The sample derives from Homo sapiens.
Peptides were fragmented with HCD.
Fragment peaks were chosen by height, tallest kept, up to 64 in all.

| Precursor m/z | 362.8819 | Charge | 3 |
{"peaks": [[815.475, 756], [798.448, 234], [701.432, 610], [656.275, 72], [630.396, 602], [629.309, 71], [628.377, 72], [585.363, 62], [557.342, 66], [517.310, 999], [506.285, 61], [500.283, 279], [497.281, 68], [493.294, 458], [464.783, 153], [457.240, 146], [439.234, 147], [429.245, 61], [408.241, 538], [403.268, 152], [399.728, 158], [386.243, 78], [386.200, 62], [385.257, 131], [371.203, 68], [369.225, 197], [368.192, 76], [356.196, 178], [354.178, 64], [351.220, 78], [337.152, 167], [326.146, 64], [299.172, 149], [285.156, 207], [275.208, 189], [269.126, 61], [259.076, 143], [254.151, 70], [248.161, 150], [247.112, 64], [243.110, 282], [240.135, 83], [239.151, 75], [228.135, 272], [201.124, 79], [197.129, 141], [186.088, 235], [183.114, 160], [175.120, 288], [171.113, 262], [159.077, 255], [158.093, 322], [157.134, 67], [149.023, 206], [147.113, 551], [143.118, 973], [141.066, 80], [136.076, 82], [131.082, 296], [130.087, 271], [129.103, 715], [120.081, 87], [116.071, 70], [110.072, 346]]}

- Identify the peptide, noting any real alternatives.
    TGINAINQKK	secure

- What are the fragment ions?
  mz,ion
147.11,y1 +K
275.21,y2 +K
403.27,y3 +Q
517.31,y4 +N
630.40,y5 +I
701.43,y6 +A
351.22,y6++
815.48,y7 +N
408.24,y7++
464.78,y8++ +I
493.29,y9++ +G
159.08,b2 +TG
386.20,b4 +IN
457.24,b5 +A
129.10,y1-H2O
130.09,y1-NH3
385.26,y3-H2O
386.24,y3-NH3
500.28,y4-NH3
798.45,y7-NH3
399.73,y7-NH3++
141.07,b2-H2O
254.15,b3-H2O
368.19,b4-H2O
439.23,b5-H2O
131.08,a2
429.25,a5
143.12,internal-GI-CO
158.09,internal-NA-CO
171.11,internal-GI
186.09,internal-NA
228.14,internal-IN
243.11,internal-NQ
285.16,internal-GIN
299.17,internal-INA
356.20,internal-INQ
371.20,internal-NQK